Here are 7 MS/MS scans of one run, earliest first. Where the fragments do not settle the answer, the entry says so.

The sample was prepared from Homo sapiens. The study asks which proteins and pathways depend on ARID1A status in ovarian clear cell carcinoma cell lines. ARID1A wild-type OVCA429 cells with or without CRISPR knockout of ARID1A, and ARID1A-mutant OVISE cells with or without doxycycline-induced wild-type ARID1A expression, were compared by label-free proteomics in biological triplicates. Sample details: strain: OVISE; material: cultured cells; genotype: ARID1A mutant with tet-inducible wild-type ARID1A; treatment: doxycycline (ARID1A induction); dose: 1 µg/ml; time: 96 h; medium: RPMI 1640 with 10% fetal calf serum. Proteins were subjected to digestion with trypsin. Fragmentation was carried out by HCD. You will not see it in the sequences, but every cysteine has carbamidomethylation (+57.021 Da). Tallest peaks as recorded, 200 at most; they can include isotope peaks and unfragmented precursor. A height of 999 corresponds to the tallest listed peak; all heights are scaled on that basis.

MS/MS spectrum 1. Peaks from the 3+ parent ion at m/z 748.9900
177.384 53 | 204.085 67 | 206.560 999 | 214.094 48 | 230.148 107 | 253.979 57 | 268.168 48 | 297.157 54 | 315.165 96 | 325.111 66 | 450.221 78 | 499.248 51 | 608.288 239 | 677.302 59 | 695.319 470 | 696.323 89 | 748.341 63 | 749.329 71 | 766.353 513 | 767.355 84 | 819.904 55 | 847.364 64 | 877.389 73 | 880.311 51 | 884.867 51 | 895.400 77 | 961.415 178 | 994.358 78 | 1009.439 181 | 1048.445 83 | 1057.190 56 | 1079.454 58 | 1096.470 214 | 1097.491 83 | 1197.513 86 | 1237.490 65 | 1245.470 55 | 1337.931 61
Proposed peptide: KDAPSSSSSNSTSNEASGTSSEK, very high
Matched intensity: 56%; Precursor neutral mass: 2243.948 Da
Peak annotations:
297.16	b3-H2O
315.17	b3
450.22	y4
499.25	b5
608.29	y6
677.30	y7-H2O
695.32	y7
696.32	y7 iso1
766.35	y8
767.36	y8 iso1
847.36	b9
877.39	y9-H2O
895.40	y9
961.42	b10
1009.44	y10
1048.45	b11
1079.45	y11-NH3
1096.47	y11
1197.51	y12

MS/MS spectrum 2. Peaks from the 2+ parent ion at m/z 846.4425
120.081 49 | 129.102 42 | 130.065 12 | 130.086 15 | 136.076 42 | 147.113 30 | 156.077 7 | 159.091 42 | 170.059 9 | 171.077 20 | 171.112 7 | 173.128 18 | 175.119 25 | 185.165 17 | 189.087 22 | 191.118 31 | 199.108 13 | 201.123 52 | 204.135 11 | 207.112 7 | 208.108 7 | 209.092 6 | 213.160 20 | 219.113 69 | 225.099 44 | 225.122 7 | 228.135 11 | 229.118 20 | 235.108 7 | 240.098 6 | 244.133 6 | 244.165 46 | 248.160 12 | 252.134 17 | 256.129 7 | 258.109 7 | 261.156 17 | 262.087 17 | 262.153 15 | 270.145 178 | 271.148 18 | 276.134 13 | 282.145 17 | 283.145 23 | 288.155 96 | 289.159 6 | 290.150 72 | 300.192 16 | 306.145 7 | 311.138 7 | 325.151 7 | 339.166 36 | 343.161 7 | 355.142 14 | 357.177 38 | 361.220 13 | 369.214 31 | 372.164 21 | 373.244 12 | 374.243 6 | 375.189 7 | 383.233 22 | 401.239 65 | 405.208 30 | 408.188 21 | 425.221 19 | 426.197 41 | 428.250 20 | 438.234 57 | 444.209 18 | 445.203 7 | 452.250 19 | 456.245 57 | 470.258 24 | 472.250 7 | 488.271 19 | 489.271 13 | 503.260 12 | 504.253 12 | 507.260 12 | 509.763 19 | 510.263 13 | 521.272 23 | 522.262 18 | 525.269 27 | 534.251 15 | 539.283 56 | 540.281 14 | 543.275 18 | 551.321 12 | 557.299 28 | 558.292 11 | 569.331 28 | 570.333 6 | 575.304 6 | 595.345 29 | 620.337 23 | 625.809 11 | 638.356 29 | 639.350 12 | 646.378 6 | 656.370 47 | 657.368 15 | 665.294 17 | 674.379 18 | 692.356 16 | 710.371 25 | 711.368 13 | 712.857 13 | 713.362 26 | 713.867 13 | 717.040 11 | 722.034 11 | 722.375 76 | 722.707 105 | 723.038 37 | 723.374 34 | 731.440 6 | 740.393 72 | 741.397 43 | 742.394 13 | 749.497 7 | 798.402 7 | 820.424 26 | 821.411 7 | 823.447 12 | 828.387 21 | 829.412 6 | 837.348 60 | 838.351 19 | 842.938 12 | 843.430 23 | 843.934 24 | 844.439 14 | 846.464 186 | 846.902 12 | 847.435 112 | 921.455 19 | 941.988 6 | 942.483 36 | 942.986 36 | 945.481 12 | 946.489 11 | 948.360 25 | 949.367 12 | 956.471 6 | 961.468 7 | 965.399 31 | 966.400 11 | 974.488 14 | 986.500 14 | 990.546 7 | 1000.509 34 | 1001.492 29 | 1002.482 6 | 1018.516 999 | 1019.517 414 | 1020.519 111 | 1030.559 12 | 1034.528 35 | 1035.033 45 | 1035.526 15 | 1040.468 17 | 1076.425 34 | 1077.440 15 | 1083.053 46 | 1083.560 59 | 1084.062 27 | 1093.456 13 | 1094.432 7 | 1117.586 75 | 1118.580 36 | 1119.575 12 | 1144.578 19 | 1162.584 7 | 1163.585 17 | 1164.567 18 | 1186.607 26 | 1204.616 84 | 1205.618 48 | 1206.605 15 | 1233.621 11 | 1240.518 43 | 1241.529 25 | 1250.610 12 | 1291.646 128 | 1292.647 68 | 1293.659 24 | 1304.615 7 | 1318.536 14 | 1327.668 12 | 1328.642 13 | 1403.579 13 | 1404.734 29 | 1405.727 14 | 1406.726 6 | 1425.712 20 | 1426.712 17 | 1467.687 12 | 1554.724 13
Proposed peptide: STVLSSVPTGATTEVSR, very high
Matched intensity: 47%; Precursor neutral mass: 1690.870 Da
Peak annotations:
171.08	b2-H2O
171.11	int. PT-CO
173.13	int. TV-CO
175.12	y1
185.17	int. VL-CO
189.09	b2
199.11	int. PT
201.12	int. TV
213.16	int. VL
229.12	int. EV
256.13	int. PTG
262.15	y2
270.15	b3-H2O
271.15	b3-H2O iso1
288.16	b3
289.16	b3 iso1
300.19	int. VLS
361.22	y3
373.24	a4
383.23	b4-H2O
401.24	b4
470.26	b5-H2O
472.25	y4-H2O
488.27	b5
509.76	y10²⁺
510.26	y10²⁺ iso1
557.30	b6-H2O
575.30	b6
646.38	a7
656.37	b7-H2O
657.37	b7-H2O iso1
674.38	b7
692.36	y6
820.42	y8
921.46	y9
1000.51	y10-H2O
1001.49	y10-NH3
1018.52	y10
1019.52	y10 iso1
1020.52	y10 iso2
1117.59	y11
1118.58	y11 iso1
1119.58	y11 iso2
1186.61	y12-H2O
1204.62	y12
1205.62	y12 iso1
1291.65	y13
1292.65	y13 iso1
1293.66	y13 iso2
1404.73	y14
1405.73	y14 iso1
1406.73	y14 iso2

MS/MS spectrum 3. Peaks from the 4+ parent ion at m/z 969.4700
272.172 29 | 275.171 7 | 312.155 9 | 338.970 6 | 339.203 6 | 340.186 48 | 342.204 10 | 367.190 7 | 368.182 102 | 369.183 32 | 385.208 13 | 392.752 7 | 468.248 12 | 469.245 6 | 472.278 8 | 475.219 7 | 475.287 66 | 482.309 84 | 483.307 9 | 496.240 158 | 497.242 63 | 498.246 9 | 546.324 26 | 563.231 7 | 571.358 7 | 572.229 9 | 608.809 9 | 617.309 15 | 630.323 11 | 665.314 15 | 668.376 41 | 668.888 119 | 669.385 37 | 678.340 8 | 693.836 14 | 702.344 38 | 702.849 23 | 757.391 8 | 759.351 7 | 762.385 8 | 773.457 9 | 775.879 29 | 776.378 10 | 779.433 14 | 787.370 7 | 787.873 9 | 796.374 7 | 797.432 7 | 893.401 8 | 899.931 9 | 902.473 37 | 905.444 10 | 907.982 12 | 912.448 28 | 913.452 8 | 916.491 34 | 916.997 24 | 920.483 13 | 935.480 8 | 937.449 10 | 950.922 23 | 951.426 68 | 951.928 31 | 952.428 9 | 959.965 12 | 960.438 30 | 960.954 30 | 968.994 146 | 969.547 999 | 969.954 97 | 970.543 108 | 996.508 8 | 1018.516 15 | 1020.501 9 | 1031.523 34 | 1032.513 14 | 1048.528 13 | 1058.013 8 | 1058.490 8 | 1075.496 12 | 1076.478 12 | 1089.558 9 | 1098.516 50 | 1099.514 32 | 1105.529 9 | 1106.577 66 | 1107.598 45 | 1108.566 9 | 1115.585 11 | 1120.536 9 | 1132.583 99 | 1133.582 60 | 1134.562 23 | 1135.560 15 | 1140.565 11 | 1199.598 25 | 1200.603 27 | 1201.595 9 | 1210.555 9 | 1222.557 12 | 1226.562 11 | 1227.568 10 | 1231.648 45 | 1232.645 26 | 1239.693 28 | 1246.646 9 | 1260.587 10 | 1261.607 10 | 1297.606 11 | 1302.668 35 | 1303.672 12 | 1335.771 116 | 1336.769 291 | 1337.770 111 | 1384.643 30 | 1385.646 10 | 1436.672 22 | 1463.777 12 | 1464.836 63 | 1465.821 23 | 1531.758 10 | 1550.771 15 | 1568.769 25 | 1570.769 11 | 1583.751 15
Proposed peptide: LPLQQHETASQTSFPDVYN(+0.98)EGTQAVTEENIASLQK, very low; alternatively LPLQQHETASQTSFPDVYNEGTQ(+0.98)AVTEENIASLQK, very low; alternatively LPLQQHETASQTSFPDVYNEGTQAVTEENIASLQK via the M+1 peak, very low
Precursor neutral mass: 3873.851 Da
Peak annotations (first sequence):
275.17	y2
475.29	y4
546.32	y5
608.81	b11-NH3²⁺
617.31	b11²⁺
702.34	b13-H2O²⁺
702.85	b13-H2O²⁺ iso1
757.39	y14-H2O²⁺
773.46	y7
775.88	b14-H2O²⁺
776.38	b14-H2O²⁺ iso1
1018.52	b9
1031.52	y9
1105.53	y20²⁺
1132.58	y10
1133.58	y10 iso1
1231.65	y11
1232.65	y11 iso1
1302.67	y12
1303.67	y12 iso1
1550.77	b14-H2O
1568.77	b14

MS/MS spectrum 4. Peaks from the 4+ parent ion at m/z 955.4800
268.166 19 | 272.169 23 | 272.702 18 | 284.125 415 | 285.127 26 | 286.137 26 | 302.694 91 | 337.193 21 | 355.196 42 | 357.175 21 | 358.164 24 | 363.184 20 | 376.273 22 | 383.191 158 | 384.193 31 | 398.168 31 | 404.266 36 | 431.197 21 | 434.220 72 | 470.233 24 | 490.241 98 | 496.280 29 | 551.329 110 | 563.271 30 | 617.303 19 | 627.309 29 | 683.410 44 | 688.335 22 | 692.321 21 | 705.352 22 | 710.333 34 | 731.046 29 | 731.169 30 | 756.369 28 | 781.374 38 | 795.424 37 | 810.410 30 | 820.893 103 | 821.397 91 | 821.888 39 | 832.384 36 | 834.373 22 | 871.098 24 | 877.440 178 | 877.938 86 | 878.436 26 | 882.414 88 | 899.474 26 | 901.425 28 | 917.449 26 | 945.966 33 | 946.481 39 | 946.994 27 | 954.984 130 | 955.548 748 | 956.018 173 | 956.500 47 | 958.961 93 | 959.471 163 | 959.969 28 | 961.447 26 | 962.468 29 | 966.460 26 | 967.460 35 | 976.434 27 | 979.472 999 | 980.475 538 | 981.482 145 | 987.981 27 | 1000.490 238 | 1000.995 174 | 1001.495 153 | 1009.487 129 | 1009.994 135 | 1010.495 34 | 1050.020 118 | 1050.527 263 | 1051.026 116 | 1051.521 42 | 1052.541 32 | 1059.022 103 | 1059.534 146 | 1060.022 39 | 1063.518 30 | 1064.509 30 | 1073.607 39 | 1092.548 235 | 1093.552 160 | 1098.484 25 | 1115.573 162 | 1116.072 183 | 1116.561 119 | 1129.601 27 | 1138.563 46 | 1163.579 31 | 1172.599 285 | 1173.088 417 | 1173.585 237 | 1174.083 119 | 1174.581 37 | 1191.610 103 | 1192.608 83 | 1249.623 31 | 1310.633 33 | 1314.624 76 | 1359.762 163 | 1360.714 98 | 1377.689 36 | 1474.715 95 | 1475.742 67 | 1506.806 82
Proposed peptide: LGTIRPSSSVMNMHEIYTVLNPGEVLPTAFEASEK via the M+1 peak, low; alternatively LGTIRPSSSVMNMHEIYTVLN(+0.98)PGEVLPTAFEASEK, very low
The 1 Da shift has two readings: isotope or deamidation.
Precursor neutral mass: 3817.891 Da (M+1 peak)
Peak annotations (first sequence):
284.13	int. PGE
285.13	int. PGE iso1
286.14	int. GEV
363.18	y3
383.19	int. PGEV
384.19	int. PGEV iso1
398.17	int. NPGE
434.22	y4
490.24	y9²⁺
563.27	y5
692.32	y6-H2O
710.33	y6
756.37	b14²⁺
781.37	y7
795.42	b8-NH3
820.89	b15²⁺
821.40	b15²⁺ iso1
877.44	b16²⁺
877.94	b16²⁺ iso1
878.44	b16²⁺ iso2
882.41	y8
899.47	b9
958.96	b17²⁺
961.45	y9-H2O
979.47	y9
980.48	y9 iso1
981.48	y9 iso2
1000.49	b18-H2O²⁺
1001.00	b18-H2O²⁺ iso1
1001.50	b18-H2O²⁺ iso2
1009.49	b18²⁺
1009.99	b18²⁺ iso1
1010.50	b18²⁺ iso2
1050.02	b19-H2O²⁺
1050.53	b19-NH3²⁺
1051.03	b19-NH3²⁺ iso1
1051.52	b19-NH3²⁺ iso2
1059.02	b19²⁺
1092.55	y10
1093.55	y10 iso1
1115.57	b20²⁺
1116.07	b20²⁺ iso1
1129.60	b11
1163.58	b21-H2O²⁺
1172.60	b21²⁺
1191.61	y11
1192.61	y11 iso1
1249.62	b23²⁺
1377.69	y13
1474.72	y14

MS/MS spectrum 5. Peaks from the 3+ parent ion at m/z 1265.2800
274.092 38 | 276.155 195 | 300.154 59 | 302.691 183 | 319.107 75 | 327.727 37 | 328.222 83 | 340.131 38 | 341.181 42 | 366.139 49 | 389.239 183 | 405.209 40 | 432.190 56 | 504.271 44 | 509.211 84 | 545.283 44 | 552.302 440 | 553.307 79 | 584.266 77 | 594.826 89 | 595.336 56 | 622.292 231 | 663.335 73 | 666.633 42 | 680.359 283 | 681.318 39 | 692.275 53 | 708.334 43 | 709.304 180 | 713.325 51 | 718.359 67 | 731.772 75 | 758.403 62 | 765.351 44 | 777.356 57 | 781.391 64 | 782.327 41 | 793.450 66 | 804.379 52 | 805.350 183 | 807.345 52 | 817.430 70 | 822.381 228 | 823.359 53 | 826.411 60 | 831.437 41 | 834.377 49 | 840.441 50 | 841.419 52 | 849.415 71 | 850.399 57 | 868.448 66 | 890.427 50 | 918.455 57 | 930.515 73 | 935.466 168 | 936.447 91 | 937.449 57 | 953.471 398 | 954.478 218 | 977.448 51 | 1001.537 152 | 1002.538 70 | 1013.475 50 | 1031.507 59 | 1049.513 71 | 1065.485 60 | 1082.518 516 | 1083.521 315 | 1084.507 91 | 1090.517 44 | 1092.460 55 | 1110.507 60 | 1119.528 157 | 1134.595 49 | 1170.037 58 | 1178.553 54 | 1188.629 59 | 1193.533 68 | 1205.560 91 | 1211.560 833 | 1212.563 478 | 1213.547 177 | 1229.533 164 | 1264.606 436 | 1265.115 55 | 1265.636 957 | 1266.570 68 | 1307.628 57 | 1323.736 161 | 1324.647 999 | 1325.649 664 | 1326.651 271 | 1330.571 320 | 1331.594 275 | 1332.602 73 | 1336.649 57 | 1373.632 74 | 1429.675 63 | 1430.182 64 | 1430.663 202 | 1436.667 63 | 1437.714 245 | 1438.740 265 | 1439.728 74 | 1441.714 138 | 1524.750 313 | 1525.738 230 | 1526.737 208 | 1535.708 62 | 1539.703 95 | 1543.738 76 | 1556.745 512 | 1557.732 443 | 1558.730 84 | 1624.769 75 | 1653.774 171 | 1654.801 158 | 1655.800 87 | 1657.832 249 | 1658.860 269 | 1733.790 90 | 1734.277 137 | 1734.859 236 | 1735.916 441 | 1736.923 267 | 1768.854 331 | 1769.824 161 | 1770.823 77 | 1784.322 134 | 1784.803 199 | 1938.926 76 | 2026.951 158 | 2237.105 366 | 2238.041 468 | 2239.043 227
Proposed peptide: LITGCYNILANHADPN(+0.98)SGLDESILEECLQYLEK, very high
Matched intensity: 50%; Precursor neutral mass: 3792.818 Da
Peak annotations:
276.16	y2
319.11	int. TGC
328.22	b3
389.24	y3
432.19	int. ITGC
545.28	b5
552.30	y4
553.31	y4 iso1
663.34	y5-NH3
680.36	y5
708.33	b6
793.45	y6
804.38	b7-H2O
805.35	b7-NH3
822.38	b7
918.46	b8-NH3
935.47	b8
936.45	y7-NH3
937.45	y7-NH3 iso1
953.47	y7
954.48	y7 iso1
1013.48	b19²⁺
1031.51	b9-NH3
1065.49	y8-NH3
1082.52	y8
1083.52	y8 iso1
1110.51	y19-H2O²⁺
1119.53	y19²⁺
1170.04	b22-H2O²⁺
1193.53	y9-H2O
1211.56	y9
1212.56	y9 iso1
1307.63	y10-NH3
1324.65	y10
1325.65	y10 iso1
1326.65	y10 iso2
1373.63	y24²⁺
1437.71	y11
1441.71	b13
1524.75	y12
1539.70	b14-NH3
1543.74	y27²⁺
1556.75	b14
1653.77	b15
1733.79	y30²⁺
1734.28	y30²⁺ iso1
1768.85	b16
1784.32	y31²⁺
1938.93	y16
2238.04	y19
2239.04	y19 iso1

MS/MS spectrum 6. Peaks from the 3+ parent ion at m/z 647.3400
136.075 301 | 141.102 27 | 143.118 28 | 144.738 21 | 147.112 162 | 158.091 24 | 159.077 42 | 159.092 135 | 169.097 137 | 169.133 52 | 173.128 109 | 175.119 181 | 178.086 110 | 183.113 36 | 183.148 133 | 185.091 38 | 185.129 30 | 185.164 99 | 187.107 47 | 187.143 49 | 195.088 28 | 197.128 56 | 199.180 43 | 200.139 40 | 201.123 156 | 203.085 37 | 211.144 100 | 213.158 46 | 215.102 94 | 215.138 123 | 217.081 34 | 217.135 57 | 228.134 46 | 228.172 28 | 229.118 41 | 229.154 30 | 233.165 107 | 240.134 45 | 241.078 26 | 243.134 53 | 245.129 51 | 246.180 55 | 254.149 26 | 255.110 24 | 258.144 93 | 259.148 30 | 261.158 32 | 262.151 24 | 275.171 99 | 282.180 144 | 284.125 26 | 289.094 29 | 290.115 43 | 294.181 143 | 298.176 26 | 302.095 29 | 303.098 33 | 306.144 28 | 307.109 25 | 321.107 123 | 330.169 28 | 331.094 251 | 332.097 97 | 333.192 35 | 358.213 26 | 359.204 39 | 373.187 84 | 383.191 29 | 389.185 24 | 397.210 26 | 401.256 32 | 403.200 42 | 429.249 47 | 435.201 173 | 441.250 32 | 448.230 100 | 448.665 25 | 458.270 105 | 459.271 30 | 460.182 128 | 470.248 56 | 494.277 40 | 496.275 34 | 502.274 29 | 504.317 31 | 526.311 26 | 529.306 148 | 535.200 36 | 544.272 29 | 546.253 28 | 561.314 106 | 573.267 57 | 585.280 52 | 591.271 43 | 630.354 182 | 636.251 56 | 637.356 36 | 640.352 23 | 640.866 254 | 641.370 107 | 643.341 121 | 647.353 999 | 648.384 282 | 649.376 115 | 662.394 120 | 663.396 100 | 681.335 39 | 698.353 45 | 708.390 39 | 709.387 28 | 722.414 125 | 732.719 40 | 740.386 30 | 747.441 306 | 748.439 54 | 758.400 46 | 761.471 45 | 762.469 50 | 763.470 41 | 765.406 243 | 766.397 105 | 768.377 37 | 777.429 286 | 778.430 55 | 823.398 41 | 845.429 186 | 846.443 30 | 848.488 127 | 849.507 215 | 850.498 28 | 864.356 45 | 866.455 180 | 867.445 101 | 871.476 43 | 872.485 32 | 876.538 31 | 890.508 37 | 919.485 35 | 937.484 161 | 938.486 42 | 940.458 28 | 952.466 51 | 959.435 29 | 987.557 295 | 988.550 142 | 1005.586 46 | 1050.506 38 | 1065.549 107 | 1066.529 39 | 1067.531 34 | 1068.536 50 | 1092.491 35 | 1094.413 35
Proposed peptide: LSTAQSAVLMATGFIWSR via the M+1 peak, high
Matched intensity: 15%; Precursor neutral mass: 1938.998 Da (M+1 peak)
Peak annotations:
158.09	y1-NH3
159.09	immonium W
173.13	a2
175.12	y1
183.11	b2-H2O
201.12	b2
245.13	y2-NH3
262.15	y2
448.23	y3
561.31	y4
708.39	y5
709.39	y5 iso1
740.39	b8-H2O
758.40	b8
765.41	y6
866.46	y7
871.48	b9
872.49	b9 iso1
919.49	y8-H2O
937.48	y8
938.49	y8 iso1
1050.51	y9-H2O
1068.54	y9

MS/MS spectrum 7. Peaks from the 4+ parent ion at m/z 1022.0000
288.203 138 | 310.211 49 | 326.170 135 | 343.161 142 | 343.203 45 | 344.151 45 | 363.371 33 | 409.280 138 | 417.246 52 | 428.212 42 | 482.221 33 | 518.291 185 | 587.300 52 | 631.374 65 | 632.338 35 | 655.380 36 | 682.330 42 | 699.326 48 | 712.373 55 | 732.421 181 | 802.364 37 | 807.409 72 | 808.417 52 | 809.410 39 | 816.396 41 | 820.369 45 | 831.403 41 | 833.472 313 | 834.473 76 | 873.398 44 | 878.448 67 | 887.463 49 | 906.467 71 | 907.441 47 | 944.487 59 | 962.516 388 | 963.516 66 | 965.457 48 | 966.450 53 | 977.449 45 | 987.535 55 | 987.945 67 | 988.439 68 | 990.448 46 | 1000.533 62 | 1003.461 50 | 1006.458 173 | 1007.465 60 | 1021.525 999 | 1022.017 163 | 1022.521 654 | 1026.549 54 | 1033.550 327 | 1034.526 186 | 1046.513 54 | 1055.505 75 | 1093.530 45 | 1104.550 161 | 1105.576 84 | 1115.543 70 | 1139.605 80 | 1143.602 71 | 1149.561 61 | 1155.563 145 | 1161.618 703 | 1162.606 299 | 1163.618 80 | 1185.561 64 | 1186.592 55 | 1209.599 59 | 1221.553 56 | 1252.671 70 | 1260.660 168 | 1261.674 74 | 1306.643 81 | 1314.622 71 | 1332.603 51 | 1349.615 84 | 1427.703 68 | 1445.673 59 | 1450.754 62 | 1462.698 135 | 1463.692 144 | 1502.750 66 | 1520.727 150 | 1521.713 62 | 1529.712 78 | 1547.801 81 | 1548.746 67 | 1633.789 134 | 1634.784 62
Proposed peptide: (+42.01)-EELDKYWSQQIEESTTVVTTQSAEVGAAETTLTELR, high
Matched intensity: 38%; Precursor neutral mass: 4083.971 Da
Peak annotations:
288.20	y2
417.25	y3
518.29	y4
631.37	y5
732.42	y6
802.36	b6-H2O
820.37	b6
833.47	y7
834.47	y7 iso1
944.49	y8-H2O
962.52	y8
963.52	y8 iso1
1006.46	b7
1007.47	b7 iso1
1033.55	y9
1139.61	y22²⁺
1143.60	y11-H2O
1161.62	y11
1221.55	b9
1260.66	y12
1261.67	y12 iso1
1349.62	b10
1445.67	b11-NH3
1462.70	b11
1463.69	b11 iso1
1547.80	y15